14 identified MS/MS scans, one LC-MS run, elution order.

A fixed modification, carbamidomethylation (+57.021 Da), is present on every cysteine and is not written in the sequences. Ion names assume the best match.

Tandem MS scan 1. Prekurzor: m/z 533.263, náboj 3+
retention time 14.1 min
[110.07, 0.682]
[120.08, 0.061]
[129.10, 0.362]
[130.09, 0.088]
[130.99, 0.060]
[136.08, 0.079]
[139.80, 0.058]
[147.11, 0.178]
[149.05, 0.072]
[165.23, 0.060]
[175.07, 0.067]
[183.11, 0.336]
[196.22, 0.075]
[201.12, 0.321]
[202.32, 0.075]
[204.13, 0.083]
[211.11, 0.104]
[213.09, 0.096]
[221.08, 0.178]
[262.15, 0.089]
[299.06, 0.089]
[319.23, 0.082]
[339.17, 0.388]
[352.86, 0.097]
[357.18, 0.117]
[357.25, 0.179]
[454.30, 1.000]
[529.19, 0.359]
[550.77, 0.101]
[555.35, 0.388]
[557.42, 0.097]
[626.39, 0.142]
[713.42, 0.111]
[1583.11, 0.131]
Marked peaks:
y1+ 147.11
y3+ 357.25
y4+ 454.30
y5+ 555.35
y6+ 626.39
y7+ 713.42
b3+ 357.18
y1-H2O+ 129.10
y1-NH3+ 130.09
b2-H2O+ 211.11
b3-H2O+ 339.17
a2+ 201.12
internal-PD 213.09
internal-PDSND 529.19
Possible peptides:
1. EVQPDSNDSATPPIK (very high, 99%)
Formula: C67H108N18O27
Share of listed intensity explained: 60%
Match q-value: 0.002

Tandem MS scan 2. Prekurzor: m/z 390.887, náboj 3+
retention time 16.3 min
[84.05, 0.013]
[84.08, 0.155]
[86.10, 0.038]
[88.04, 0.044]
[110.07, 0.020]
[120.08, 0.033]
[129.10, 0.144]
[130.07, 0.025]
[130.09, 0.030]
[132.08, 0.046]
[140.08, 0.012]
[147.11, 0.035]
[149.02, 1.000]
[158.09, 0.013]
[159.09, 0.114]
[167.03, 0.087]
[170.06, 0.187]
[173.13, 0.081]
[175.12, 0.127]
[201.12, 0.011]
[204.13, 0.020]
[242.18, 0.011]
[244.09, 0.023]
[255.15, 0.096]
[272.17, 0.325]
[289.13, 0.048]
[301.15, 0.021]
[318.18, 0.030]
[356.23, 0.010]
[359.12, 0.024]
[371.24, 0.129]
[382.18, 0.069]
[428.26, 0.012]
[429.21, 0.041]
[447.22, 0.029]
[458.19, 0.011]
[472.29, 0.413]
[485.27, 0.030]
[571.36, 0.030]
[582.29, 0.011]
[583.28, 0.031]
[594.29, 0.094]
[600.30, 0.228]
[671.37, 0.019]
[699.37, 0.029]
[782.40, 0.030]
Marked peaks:
y1+ 175.12
y2+ 272.17
y3+ 371.24
y4+ 472.29
y5+ 571.36
b2+ 242.18
b3+ 356.23
b4+ 485.27
b5+ 600.30
b6+ 699.37
y1-NH3+ 158.09
y2-NH3+ 255.15
b5-H2O+ 582.29
b5-NH3+ 583.28
b7-H2O+ 782.40
a6+ 671.37
internal-NED 359.12
internal-NEDV 458.19
immonium E-H2O 84.05
immonium K-NH3 84.08
immonium L/I 86.10
immonium D 88.04
Possible peptides:
1. KLNEDVTVPR (very high, 99%)
Formula: C50H87N15O17
Share of listed intensity explained: 45%
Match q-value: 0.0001

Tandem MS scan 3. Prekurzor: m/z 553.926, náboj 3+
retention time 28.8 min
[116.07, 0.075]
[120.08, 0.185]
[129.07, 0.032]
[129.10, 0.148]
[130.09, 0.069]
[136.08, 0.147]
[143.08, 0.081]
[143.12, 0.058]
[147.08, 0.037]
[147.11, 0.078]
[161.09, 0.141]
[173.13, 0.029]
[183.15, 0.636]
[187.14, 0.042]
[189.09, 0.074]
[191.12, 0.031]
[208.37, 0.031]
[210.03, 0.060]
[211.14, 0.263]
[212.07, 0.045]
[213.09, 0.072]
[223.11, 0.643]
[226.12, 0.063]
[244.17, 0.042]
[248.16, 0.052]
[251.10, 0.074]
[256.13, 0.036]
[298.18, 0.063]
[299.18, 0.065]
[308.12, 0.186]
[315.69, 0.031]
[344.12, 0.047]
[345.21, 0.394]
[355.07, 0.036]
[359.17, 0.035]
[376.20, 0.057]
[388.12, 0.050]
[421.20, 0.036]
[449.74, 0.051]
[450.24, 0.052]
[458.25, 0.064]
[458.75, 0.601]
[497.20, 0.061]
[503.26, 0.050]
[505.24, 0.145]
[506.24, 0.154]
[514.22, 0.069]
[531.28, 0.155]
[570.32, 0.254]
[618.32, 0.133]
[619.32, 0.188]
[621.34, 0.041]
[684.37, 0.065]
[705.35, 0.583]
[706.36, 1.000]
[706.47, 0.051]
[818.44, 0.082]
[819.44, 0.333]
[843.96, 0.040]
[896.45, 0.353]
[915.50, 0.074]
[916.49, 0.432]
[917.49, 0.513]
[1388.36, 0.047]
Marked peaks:
y1+ 147.11
y2+ 248.16
y3+ 345.21
y5+ 570.32
y6+ 684.37
y8+ 896.45
y9++ 506.24
b2+ 251.10
b3+ 308.12
y1-H2O+ 129.10
y1-NH3+ 130.09
y2-NH3++ 116.07
a2+ 223.11
internal-NND 344.12
immonium Y 136.08
Possible peptides:
1. SYGLNNDPDNPQPTK (very high, 99%)
Formula: C70H106N20O27
Share of listed intensity explained: 28%
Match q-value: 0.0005

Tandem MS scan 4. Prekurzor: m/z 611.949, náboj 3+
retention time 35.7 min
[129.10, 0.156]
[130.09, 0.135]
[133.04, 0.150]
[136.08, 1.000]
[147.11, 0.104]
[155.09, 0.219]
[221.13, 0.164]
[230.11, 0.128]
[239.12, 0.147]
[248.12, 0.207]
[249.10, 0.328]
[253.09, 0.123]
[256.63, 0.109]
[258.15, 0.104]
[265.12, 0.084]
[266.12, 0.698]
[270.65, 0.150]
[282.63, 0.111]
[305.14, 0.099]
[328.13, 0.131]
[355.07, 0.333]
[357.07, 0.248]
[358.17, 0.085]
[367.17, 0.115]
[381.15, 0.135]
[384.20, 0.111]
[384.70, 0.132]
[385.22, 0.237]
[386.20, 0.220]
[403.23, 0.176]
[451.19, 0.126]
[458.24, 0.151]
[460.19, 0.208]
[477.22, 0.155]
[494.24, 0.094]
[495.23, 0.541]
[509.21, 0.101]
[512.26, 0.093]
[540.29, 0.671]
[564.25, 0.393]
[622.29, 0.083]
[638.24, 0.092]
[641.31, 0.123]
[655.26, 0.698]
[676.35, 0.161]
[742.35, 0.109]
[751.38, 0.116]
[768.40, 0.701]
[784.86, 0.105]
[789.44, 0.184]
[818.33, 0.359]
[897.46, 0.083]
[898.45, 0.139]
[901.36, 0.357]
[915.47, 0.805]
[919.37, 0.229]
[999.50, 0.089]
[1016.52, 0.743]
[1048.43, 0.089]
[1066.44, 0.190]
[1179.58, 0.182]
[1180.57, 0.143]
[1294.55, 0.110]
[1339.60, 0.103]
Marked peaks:
y1+ 147.11
y3+ 403.23
y4+ 540.29
y4++ 270.65
y6+ 768.40
y6++ 384.70
y7+ 915.47
y7++ 458.24
y8+ 1016.52
y9+ 1179.58
y10+ 1339.60
y12++ 784.86
b2+ 266.12
b3+ 367.17
b4+ 495.23
b4++ 248.12
b5+ 655.26
b5++ 328.13
b6+ 818.33
b7+ 919.37
b7++ 460.19
b8+ 1066.44
b10+ 1294.55
y1-H2O+ 129.10
y1-NH3+ 130.09
y2-NH3+ 258.15
y3-H2O+ 385.22
y3-NH3+ 386.20
y6-NH3+ 751.38
y7-H2O+ 897.46
y7-NH3+ 898.45
y8-NH3+ 999.50
b2-NH3+ 249.10
b4-H2O+ 477.22
b4-H2O++ 239.12
b5-NH3+ 638.24
b7-H2O+ 901.36
b7-H2O++ 451.19
b8-H2O+ 1048.43
internal-QT 230.11
internal-DH 253.09
internal-YT 265.12
internal-QTQ 358.17
internal-DHQ 381.15
internal-LDHQ 494.24
internal-DHQQ 509.21
immonium C(cam) 133.04
immonium Y 136.08
Possible peptides:
1. HQTQCYTFLDHQQK (very high, 99%)
Formula: C79H116N24O25S
Share of listed intensity explained: 82%
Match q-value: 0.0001

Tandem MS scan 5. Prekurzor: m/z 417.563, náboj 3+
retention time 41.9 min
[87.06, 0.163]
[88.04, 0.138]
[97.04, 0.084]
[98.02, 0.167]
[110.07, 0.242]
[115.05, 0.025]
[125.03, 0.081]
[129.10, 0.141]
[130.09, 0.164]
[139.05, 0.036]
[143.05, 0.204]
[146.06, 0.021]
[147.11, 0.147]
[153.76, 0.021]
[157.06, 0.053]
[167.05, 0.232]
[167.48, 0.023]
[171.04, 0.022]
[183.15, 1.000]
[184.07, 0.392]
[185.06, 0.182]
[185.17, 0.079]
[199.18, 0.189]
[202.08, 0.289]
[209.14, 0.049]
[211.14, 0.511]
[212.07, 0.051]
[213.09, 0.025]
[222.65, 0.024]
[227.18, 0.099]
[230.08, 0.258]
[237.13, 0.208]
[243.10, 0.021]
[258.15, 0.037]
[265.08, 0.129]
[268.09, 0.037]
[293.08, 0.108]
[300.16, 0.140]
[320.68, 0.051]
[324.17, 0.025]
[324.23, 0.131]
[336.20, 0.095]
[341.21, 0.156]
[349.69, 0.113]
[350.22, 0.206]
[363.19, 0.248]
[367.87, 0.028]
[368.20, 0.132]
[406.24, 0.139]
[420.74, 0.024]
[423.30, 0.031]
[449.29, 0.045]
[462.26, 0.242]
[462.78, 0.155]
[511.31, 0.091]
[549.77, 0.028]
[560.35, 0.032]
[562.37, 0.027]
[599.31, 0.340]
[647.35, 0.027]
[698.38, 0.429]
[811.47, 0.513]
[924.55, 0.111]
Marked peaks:
y1+ 147.11
y3+ 363.19
y4+ 462.26
y5+ 599.31
y5++ 300.16
y6+ 698.38
y6++ 349.69
y7+ 811.47
y7++ 406.24
y8+ 924.55
y8++ 462.78
y9++ 511.31
y9+++ 341.21
b2+ 230.08
y1-H2O+ 129.10
y1-NH3+ 130.09
y2-H2O+ 258.15
b2-H2O+ 212.07
a1+ 87.06
a2+ 202.08
internal-PI-CO 183.15
internal-II-CO 199.18
internal-VH-CO 209.14
internal-PI 211.14
internal-DP 213.09
internal-II 227.18
internal-VH 237.13
internal-HVS 324.17
internal-PII 324.23
internal-VHV 336.20
internal-IVH 350.22
internal-PIIV 423.30
internal-IVHV 449.29
immonium D 88.04
immonium H 110.07
Possible peptides:
1. NDPIIVHVSEK (very high, 99%)
Formula: C55H91N15O18
Share of listed intensity explained: 75%
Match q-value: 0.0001

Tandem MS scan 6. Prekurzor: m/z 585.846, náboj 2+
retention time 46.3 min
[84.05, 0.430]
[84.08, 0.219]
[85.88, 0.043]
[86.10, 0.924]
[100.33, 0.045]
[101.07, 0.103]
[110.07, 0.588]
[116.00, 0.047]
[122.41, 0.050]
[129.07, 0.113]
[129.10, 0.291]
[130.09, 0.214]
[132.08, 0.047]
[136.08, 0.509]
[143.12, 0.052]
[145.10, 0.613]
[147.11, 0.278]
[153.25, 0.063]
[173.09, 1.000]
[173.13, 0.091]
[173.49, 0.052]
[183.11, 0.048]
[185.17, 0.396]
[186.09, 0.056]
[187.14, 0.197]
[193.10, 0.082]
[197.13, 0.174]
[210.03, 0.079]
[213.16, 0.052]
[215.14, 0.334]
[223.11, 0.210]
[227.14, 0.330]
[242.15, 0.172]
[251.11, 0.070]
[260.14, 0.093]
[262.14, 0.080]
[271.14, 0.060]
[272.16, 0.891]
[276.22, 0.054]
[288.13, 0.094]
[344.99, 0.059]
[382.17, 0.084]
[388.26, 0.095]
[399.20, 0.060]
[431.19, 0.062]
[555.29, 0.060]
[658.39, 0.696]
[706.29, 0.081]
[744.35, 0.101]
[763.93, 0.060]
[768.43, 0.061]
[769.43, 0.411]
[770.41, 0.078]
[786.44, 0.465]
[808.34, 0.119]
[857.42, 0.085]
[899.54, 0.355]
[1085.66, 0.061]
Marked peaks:
y1+ 147.11
y3+ 388.26
y6+ 658.39
y7+ 786.44
y8+ 899.54
b2+ 173.09
b3+ 272.16
y1-H2O+ 129.10
y1-NH3+ 130.09
y7-NH3+ 769.43
a2+ 145.10
internal-VI-CO 185.17
internal-QG 186.09
internal-VI 213.16
internal-IQ 242.15
internal-GNV 271.14
immonium Q-NH3 84.05
immonium K-NH3 84.08
immonium L/I 86.10
immonium Q 101.07
Possible peptides:
1. TAVIQGNVQIK (very high, 99%)
Formula: C51H91N15O16
Share of listed intensity explained: 63%
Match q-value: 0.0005

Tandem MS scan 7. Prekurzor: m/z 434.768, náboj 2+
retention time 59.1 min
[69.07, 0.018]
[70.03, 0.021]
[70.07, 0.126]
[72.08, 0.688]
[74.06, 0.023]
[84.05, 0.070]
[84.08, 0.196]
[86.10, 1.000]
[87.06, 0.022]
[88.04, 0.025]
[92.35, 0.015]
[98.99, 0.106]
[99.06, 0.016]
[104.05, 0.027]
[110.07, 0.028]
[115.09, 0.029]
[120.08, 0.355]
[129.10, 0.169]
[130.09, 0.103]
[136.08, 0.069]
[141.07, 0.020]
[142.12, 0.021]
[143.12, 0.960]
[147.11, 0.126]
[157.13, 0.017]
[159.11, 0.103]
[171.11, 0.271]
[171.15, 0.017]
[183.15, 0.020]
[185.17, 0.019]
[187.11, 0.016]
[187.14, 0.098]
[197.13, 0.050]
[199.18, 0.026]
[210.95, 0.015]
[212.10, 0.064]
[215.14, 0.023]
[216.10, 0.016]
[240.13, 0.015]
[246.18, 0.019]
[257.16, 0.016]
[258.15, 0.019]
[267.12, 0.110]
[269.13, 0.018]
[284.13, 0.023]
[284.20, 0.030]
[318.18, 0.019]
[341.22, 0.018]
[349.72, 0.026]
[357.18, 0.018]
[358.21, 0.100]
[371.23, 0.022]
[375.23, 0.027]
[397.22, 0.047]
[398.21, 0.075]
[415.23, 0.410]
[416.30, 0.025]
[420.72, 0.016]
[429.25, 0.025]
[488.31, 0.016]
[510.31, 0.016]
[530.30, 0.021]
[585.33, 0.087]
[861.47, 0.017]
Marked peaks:
y1+ 147.11
y3+ 318.18
y4+ 415.23
y6+ 585.33
y7++ 349.72
b2+ 171.11
b3+ 284.20
b4+ 341.22
y1-H2O+ 129.10
y1-NH3+ 130.09
y2-NH3+ 187.11
y4-H2O+ 397.22
y4-NH3+ 398.21
a2+ 143.12
internal-PN 212.10
internal-PNG 269.13
immonium P 70.07
immonium V 72.08
immonium K-NH3 84.08
immonium L/I 86.10
immonium N 87.06
Possible peptides:
1. AVLGLPNGK (very high, 98%)
Formula: C39H69N11O11
Share of listed intensity explained: 72%
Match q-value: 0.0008

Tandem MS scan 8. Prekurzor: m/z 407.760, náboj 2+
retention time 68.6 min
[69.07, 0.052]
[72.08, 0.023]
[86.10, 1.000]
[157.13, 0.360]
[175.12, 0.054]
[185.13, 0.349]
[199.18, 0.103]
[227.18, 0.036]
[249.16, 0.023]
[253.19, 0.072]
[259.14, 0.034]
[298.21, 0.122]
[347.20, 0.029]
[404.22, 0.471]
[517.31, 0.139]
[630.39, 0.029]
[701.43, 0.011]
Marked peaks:
y1+ 175.12
y3+ 347.20
y4+ 404.22
y5+ 517.31
y6+ 630.39
y7+ 701.43
b2+ 185.13
b3+ 298.21
y2-NH3+ 259.14
a2+ 157.13
internal-LL-CO 199.18
internal-LL 227.18
immonium L/I 86.10
Possible peptides:
1. IALLGATR (very high, 99%)
Formula: C36H67N11O10
Share of listed intensity explained: 94%
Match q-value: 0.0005

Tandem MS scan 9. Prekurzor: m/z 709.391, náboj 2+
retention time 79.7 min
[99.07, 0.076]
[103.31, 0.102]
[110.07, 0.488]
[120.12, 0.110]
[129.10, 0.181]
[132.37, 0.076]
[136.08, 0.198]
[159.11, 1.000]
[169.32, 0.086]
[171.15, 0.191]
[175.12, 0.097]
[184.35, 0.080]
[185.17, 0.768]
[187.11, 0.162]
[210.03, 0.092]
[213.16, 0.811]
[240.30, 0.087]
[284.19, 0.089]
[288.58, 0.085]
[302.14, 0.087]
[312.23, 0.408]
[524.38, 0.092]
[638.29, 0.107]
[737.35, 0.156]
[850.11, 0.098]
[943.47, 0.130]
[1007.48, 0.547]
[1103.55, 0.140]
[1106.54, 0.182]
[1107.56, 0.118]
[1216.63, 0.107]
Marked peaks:
y6+ 638.29
y7+ 737.35
y11+ 1007.48
y12+ 1106.54
b2+ 213.16
b3+ 312.23
y1-H2O+ 129.10
a2+ 185.17
Possible peptides:
1. IVVVGGGVVGM(ox)ESAK (high, 90%)
Formula: C61H108N16O20S
Share of listed intensity explained: 45%
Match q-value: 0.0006

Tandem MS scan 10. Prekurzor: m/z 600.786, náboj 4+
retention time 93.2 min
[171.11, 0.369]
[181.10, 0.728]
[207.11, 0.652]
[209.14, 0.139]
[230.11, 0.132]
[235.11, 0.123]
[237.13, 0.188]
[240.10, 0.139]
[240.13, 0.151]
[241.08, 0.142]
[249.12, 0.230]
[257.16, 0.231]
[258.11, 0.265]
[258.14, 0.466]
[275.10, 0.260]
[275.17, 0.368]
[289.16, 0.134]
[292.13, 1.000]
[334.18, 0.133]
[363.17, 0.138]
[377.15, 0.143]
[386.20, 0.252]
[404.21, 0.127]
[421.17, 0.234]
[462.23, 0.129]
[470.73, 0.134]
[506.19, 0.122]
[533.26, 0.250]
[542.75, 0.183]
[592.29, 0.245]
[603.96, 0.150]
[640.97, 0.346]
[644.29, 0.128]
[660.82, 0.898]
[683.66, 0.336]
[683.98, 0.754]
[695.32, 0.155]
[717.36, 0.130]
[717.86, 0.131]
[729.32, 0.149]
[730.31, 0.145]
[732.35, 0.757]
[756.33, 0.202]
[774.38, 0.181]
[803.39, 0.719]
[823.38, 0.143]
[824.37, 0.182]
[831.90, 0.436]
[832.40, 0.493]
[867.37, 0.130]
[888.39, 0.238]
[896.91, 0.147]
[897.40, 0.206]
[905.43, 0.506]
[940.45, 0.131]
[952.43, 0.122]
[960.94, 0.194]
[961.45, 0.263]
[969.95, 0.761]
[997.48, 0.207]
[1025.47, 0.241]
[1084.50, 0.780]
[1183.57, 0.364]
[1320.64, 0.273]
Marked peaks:
y2+ 275.17
y3+ 404.21
y4+ 533.26
y6+ 732.35
y7+ 803.39
y8+ 940.45
y8++ 470.73
y9+ 997.48
y10+ 1084.50
y10++ 542.75
y11+ 1183.57
y11++ 592.29
y12+ 1320.64
y12++ 660.82
y13++ 717.36
y14++ 774.38
y15++ 831.90
y16++ 905.43
y16+++ 603.96
y17++ 969.95
b2+ 171.11
b3+ 334.18
b4+ 462.23
y2-H2O+ 257.16
y2-NH3+ 258.14
y3-H2O+ 386.20
y5-NH3+ 644.29
y15-NH3++ 823.38
y16-NH3++ 896.91
y17-H2O++ 960.94
y17-NH3++ 961.45
y18-NH3++ 1025.47
internal-AY-CO 207.11
internal-HV-CO 209.14
internal-QE-CO 230.11
internal-AY 235.11
internal-HV 237.13
internal-QE-H2O 240.10
internal-QE 258.11
internal-YQ 292.13
internal-AYQ 363.17
internal-FDN 377.15
internal-YQE 421.17
internal-EFDN 506.19
y13++ 13C 717.86
y15++ 13C 832.40
Possible peptides:
1. VAYQEFDNIHVSGHAAQEEQK (very high, 99%)
Formula: C104H154N30O36
Share of listed intensity explained: 75%
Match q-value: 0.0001

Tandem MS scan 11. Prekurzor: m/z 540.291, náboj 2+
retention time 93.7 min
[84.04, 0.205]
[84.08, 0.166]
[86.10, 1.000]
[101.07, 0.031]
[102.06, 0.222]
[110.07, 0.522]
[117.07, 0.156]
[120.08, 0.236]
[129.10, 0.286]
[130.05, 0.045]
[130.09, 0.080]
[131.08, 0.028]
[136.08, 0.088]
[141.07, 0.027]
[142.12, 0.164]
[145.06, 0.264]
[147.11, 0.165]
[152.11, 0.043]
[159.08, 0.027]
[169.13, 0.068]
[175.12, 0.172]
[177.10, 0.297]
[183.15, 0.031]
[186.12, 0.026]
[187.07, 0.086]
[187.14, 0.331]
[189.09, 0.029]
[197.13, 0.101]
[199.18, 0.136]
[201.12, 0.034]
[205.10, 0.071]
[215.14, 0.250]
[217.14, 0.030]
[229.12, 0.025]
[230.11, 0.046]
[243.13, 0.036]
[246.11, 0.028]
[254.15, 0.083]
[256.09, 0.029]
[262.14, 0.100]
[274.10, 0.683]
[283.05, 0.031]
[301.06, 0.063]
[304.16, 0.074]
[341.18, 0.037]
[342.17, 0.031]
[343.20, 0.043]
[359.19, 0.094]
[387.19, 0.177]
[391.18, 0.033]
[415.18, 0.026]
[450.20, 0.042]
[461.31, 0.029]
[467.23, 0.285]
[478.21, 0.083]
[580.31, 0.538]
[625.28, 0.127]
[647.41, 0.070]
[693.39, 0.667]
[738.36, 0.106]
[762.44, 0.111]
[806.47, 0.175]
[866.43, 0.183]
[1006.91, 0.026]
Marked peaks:
y1+ 175.12
y2+ 304.16
y3+ 467.23
y4+ 580.31
y5+ 693.39
y6+ 806.47
b2+ 145.06
b3+ 274.10
b4+ 387.19
y3-NH3+ 450.20
b3-H2O+ 256.09
a2+ 117.07
a3+ 246.11
a4+ 359.19
internal-GE-CO 159.08
internal-GE 187.07
internal-EI-CO 215.14
internal-EI 243.13
immonium E-H2O 84.04
immonium L/I 86.10
immonium E 102.06
immonium Y 136.08
Possible peptides:
1. SGEIILYER (very high, 99%)
Formula: C48H78N12O16
Share of listed intensity explained: 56%
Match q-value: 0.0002

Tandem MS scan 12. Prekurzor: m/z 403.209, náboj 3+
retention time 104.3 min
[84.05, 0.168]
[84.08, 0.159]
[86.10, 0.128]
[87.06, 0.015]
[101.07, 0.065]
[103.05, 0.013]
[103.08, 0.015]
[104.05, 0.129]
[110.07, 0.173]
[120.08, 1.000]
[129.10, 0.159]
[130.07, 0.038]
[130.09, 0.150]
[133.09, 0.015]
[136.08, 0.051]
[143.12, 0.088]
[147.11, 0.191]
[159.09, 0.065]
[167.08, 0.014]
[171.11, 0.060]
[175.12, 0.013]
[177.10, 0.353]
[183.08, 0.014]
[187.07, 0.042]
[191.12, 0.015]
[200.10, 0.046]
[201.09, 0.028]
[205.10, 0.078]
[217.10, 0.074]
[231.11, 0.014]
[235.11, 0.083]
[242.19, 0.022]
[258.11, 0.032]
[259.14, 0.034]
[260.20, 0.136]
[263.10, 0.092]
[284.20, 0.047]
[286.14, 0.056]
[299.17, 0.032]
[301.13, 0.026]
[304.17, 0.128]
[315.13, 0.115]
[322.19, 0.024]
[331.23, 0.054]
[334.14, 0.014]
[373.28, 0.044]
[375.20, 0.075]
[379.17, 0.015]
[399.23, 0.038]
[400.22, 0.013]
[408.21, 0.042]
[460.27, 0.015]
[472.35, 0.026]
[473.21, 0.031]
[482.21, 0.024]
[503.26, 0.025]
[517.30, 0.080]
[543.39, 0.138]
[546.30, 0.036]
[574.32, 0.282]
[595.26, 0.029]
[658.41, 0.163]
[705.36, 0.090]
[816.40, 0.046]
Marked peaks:
y1+ 147.11
y2+ 260.20
y3+ 331.23
y4+ 460.27
y5+ 517.30
y6+ 574.32
y7+ 705.36
b2+ 205.10
b3+ 304.17
b4+ 375.20
b5+ 503.26
y1-H2O+ 129.10
y1-NH3+ 130.09
y2-H2O+ 242.19
y8-H2O++ 408.21
a2+ 177.10
internal-VA-CO 143.12
internal-VA 171.11
internal-EA-H2O 183.08
internal-GE 187.07
internal-AQ 200.10
internal-EA 201.09
internal-GEA 258.11
internal-VAQ 299.17
internal-GGEA 315.13
immonium E-H2O 84.05
immonium K-NH3 84.08
immonium L/I 86.10
immonium Q 101.07
immonium M 104.05
immonium F 120.08
Possible peptides:
1. GFVAQMGGEAIK (very high, 99%)
Formula: C53H86N14O16S
Share of listed intensity explained: 73%
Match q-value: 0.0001
Probably mixed in: FDAVILK (2+, m/z 403.24): b2+ 263.10, b3+ 334.14, y3+ 373.28, y4+ 472.35, y5+ 543.39, y6+ 658.41

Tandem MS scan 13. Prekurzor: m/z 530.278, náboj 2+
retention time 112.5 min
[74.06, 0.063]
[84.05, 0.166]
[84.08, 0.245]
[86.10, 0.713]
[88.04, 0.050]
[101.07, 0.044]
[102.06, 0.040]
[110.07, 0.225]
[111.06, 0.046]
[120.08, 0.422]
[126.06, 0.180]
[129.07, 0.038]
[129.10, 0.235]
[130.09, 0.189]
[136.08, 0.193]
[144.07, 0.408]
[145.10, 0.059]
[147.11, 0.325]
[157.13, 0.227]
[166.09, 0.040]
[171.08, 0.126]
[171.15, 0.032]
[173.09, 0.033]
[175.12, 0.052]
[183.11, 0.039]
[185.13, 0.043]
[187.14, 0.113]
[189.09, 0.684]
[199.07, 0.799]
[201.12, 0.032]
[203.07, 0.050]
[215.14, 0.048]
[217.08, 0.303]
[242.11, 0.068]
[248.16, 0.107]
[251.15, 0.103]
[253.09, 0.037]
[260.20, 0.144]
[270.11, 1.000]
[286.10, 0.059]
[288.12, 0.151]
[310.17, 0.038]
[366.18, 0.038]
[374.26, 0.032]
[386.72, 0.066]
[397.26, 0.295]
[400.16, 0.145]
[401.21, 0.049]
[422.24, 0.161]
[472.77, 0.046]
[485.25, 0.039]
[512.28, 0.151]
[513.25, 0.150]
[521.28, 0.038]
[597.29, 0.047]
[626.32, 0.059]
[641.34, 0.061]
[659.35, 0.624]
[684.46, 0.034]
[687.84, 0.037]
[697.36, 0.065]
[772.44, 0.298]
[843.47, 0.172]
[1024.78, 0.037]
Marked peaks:
y1+ 147.11
y2+ 260.20
y3+ 397.26
y4+ 512.28
y5+ 659.35
y6+ 772.44
y6++ 386.72
y7+ 843.47
y7++ 422.24
y8++ 472.77
b2+ 217.08
b3+ 288.12
b4+ 401.21
y1-H2O+ 129.10
y1-NH3+ 130.09
y5-H2O+ 641.34
b2-H2O+ 199.07
b3-H2O+ 270.11
a1+ 88.04
a2+ 189.09
precursor-H2O++ 521.28
internal-TA-CO 145.10
internal-AL-CO 157.13
internal-TA 173.09
internal-AL 185.13
internal-HL 251.15
internal-DH 253.09
internal-DHL 366.18
internal-FDH 400.16
internal-LFDH 513.25
immonium T 74.06
immonium K-NH3 84.08
immonium L/I 86.10
immonium H 110.07
immonium F 120.08
Possible peptides:
1. DTALFDHLK (very high, 99%)
Formula: C48H74N12O15
Share of listed intensity explained: 79%
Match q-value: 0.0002

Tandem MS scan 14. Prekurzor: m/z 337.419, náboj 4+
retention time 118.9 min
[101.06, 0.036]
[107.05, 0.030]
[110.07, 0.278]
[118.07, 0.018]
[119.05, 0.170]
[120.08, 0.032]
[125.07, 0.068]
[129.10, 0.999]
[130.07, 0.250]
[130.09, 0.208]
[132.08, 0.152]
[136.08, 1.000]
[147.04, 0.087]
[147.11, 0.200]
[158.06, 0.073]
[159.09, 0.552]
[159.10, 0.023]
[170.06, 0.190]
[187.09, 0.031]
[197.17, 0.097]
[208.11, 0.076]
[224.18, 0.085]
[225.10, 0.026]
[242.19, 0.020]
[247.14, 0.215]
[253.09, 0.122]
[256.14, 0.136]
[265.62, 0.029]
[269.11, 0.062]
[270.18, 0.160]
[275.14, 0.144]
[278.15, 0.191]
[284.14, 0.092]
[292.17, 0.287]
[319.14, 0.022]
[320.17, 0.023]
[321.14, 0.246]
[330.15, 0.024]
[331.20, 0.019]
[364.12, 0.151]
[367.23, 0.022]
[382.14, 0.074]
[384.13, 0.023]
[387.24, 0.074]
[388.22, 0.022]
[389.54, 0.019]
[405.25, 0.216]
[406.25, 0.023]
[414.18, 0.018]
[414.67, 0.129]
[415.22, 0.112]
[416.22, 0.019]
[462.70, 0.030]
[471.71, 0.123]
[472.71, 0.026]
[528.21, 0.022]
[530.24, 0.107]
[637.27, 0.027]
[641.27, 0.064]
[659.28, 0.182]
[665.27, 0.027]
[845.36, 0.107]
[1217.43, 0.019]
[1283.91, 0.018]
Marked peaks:
y1+ 147.11
y2+ 278.15
y3++ 208.11
y4+ 530.24
y4++ 265.62
y5+ 659.28
y5++ 330.15
y6+ 845.36
y7++ 471.71
b2+ 292.17
b3+ 405.25
y1-H2O+ 129.10
y1-NH3+ 130.09
y5-H2O+ 641.27
y5-H2O++ 321.14
y6-H2O++ 414.18
y6-NH3++ 414.67
y7-H2O++ 462.70
b2-NH3+ 275.14
b3-H2O+ 387.24
b3-NH3+ 388.22
internal-DH-CO 225.10
internal-KL 242.19
internal-DH 253.09
internal-PW-CO 256.14
internal-HM 269.11
internal-PW 284.14
internal-EDH-H2O 364.12
internal-EDH 382.14
internal-DHM 384.13
internal-PWED 528.21
internal-PWEDH 665.27
immonium H 110.07
immonium Y 136.08
immonium W 159.09
Possible peptides:
1. YKLPWEDHMK (very high, 99%)
Formula: C63H91N15O16S
Share of listed intensity explained: 75%
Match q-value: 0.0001

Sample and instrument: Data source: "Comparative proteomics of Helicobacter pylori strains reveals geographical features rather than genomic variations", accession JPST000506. For digestion, trypsin was used.